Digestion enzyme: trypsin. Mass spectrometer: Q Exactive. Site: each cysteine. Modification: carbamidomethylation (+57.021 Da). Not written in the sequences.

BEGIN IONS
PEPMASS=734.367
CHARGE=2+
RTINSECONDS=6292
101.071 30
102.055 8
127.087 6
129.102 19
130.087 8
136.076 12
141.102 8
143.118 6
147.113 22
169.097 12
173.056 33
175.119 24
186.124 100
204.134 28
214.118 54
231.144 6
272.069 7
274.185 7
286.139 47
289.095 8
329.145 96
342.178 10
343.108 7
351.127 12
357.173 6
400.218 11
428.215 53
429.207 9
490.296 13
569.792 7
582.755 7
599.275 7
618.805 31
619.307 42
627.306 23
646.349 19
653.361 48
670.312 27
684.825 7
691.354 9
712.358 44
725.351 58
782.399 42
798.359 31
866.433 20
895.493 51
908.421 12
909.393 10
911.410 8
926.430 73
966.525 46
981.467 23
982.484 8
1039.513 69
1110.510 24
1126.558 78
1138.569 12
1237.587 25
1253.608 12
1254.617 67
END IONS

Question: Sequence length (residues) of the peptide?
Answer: Length: 12 residues.

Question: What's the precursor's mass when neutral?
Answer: In daltons, 1466.719, from (m/z − 1.00728) × 2.

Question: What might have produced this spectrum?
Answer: NVQCALEYTTLR, very high

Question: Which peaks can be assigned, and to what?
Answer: 101.07 is immonium Q, 102.06 is immonium E, 136.08 is immonium Y, 175.12 is y1+, 186.12 is a2+, 214.12 is b2+, 289.10 is internal QC, 342.18 is b3+, 490.30 is y4+, 618.81 is y10-H2O++, 619.31 is y10-H2O++ M+1, 653.36 is y5+, 782.40 is y6+, 895.49 is y7+, 966.53 is y8+, 1126.56 is y9+, 1237.59 is y10-NH3+, 1254.62 is y10+

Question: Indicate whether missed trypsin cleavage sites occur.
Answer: No, none.

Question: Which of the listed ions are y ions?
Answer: y1, y4, y5, y6, y7, y8, y9 and y10.

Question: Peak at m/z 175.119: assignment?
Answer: The signal at m/z 175.119 corresponds to y1+, namely the last residue (R), charge 1+.

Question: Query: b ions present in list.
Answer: b2 and b3.